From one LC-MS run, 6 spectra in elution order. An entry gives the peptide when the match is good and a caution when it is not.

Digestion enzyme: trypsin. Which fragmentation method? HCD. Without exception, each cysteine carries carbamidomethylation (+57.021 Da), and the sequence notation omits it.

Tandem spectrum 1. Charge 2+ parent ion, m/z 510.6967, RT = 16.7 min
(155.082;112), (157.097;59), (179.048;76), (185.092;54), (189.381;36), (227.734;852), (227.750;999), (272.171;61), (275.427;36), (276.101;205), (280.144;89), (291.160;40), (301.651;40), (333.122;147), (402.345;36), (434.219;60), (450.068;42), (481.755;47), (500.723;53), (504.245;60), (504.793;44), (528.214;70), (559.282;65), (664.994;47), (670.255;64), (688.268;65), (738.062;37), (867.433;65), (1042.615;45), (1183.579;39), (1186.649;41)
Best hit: QCSPSQGPC 0.70
Annotation: 179.05 = y1; 276.10 = y2; 333.12 = y3; 688.27 = b6; 670.26 = b6-H2O

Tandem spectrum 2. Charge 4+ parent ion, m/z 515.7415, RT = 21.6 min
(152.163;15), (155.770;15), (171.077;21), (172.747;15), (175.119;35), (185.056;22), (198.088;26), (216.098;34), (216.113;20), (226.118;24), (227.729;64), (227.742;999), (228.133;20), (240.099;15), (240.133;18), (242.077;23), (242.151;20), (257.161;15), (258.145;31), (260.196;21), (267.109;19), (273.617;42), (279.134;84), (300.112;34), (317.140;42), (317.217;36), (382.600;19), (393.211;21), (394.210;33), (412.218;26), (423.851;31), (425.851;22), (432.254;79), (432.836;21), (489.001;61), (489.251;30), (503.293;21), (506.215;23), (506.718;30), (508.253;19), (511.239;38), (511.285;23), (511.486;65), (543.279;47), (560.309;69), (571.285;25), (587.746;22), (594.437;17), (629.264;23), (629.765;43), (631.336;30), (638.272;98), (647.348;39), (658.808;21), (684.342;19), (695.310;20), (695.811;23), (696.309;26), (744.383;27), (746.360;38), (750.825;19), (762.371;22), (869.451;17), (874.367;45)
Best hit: CRPCGSGVHYTPQQN[+0.9840]GLK 0.98
Matched intensity: 23%
Annotation: 260.20 = y2; 317.22 = y3; 560.31 = y5; 393.21 = y7 2+; 317.14 = b2; 874.37 = b8; 506.22 = b9 2+; 587.75 = b10 2+; 638.27 = b11 2+; 425.85 = b11 3+; 750.83 = b13 2+; 543.28 = y5-NH3; 869.45 = y8-NH3; 300.11 = b2-NH3; 629.26 = b11-H2O 2+; 629.77 = b11-NH3 2+; 511.24 = p-H2O 4+; 511.49 = p-NH3 4+

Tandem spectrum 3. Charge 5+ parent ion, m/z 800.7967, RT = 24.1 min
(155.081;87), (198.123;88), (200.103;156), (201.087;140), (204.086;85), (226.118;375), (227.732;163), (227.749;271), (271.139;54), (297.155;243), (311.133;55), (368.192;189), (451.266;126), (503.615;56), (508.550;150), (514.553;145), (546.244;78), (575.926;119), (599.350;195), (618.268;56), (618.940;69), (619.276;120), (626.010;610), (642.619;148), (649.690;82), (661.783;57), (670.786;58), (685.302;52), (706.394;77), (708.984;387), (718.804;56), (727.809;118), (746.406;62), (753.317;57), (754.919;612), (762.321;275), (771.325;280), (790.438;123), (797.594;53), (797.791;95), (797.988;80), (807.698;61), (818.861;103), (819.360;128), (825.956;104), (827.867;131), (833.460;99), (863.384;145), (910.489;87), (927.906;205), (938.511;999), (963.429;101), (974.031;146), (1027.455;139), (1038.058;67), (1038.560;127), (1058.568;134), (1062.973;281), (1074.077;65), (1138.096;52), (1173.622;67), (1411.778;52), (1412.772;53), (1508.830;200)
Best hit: PGGPTTTHGDASSSSNSLAEAQAPQAAPPQKPQPHPQLNK 0.90
Matched intensity: 76%
Annotation: 599.35 = y5; 833.46 = y7; 1058.57 = y9; 1411.78 = y12; 706.39 = y12 2+; 1508.83 = y13; 754.92 = y13 2+; 503.62 = y13 3+; 790.44 = y14 2+; 825.96 = y15 2+; 938.51 = y17 2+; 626.01 = y17 3+; 974.03 = y18 2+; 649.69 = y18 3+; 1038.06 = y19 2+; 1138.10 = y21 2+; 1173.62 = y22 2+; 155.08 = b2; 670.79 = b15 2+; 727.81 = b16 2+; 771.33 = b17 2+; 827.87 = b18 2+; 863.38 = b19 2+; 927.91 = b20 2+; 963.43 = b21 2+; 1027.46 = b22 2+; 1062.97 = b23 2+; 746.41 = y13-NH3 2+; 618.27 = b14-H2O 2+; 661.78 = b15-H2O 2+; 718.80 = b16-H2O 2+; 762.32 = b17-H2O 2+; 818.86 = b18-H2O 2+; 819.36 = b18-NH3 2+; 198.12 = PQ-CO internal; 200.10 = AQ internal; 201.09 = AE internal; 226.12 = PQ internal; 271.14 = AQA internal; 297.16 = QAP internal; 368.19 = AQAP internal; 451.27 = PPQK internal; 1038.56 = y19 2+ M+1; 1412.77 = y12 M+1

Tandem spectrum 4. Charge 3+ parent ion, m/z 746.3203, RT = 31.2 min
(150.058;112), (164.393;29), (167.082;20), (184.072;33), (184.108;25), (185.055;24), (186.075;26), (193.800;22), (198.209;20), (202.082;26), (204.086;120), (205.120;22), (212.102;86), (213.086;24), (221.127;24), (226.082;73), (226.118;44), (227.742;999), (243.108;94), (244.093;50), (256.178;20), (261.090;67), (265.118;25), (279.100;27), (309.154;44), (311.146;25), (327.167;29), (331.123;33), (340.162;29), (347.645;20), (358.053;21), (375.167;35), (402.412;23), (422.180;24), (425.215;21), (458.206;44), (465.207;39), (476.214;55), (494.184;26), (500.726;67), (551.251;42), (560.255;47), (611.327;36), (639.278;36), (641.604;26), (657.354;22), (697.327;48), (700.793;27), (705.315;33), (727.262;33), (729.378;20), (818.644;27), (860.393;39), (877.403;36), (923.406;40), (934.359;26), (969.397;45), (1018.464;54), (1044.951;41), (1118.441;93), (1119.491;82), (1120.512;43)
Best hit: NQPQTQYSATPNYTYSNEM 0.90
Matched intensity: 28%
Annotation: 150.06 = y1; 279.10 = y2; 1118.44 = y9; 243.11 = b2; 340.16 = b3; 697.33 = b6; 860.39 = b7; 1018.46 = b9; 261.09 = y2-H2O; 727.26 = y6-NH3; 226.08 = b2-NH3; 551.25 = b5-H2O; 309.15 = PQT-H2O internal; 327.17 = PQT internal; 331.12 = SNE internal; 375.17 = PNY internal; 476.21 = TPNY internal; 639.28 = PNYTY internal; 705.32 = PQTQYS internal

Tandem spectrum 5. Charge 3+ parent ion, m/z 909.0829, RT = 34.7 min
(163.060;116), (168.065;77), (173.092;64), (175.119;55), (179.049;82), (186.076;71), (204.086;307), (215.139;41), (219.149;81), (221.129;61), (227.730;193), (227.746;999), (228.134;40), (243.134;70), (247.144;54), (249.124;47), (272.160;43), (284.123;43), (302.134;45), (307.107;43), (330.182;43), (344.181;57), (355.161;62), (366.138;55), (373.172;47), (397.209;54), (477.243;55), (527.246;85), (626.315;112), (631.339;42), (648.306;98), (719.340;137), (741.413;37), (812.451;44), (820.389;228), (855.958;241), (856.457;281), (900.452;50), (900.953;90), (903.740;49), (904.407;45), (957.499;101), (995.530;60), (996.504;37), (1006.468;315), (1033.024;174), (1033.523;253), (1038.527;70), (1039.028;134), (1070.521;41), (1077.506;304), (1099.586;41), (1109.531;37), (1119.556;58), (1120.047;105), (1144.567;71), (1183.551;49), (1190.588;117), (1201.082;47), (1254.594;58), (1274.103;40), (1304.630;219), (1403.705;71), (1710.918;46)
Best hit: FVTAVATGGPDNQVHFEGYQVSNQC 0.60
Annotation: 179.05 = y1; 307.11 = y2; 247.14 = b2; 1109.53 = b21 2+; 1274.10 = b24 2+; 330.18 = b3-H2O; 219.15 = a2

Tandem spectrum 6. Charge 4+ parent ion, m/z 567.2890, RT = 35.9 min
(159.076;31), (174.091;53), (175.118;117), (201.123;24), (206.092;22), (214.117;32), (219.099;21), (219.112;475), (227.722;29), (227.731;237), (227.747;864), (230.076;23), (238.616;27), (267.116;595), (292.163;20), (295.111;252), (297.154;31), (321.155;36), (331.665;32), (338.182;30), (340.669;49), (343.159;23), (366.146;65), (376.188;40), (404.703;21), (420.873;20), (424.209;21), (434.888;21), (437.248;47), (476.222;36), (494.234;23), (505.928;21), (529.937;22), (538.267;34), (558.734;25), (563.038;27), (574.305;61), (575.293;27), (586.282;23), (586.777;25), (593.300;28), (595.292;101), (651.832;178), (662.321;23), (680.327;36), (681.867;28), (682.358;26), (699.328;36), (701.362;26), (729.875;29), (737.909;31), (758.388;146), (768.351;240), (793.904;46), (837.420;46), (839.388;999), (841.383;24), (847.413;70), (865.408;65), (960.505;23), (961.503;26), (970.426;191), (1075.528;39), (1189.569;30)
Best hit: PGHTTVSAGGVLNDLSWHYVR 0.90
Matched intensity: 27%
Annotation: 175.12 = y1; 437.25 = y3; 574.31 = y4; 847.41 = y6; 424.21 = y6 2+; 960.51 = y7; 1075.53 = y8; 538.27 = y8 2+; 1189.57 = y9; 595.29 = y9 2+; 651.83 = y10 2+; 434.89 = y10 3+; 701.36 = y11 2+; 729.88 = y12 2+; 758.39 = y13 2+; 505.93 = y13 3+; 793.90 = y14 2+; 837.42 = y15 2+; 494.23 = b5; 593.30 = b6; 297.15 = b6 2+; 680.33 = b7; 340.67 = b7 2+; 376.19 = b8 2+; 404.70 = b9 2+; 865.41 = b10; 586.28 = y9-H2O 2+; 586.78 = y9-NH3 2+; 476.22 = b5-H2O; 238.62 = b5-H2O 2+; 575.29 = b6-H2O; 662.32 = b7-H2O; 331.67 = b7-H2O 2+; 563.04 = p-NH3 4+; 214.12 = GGV internal; 343.16 = LND internal; 961.50 = y7 M+1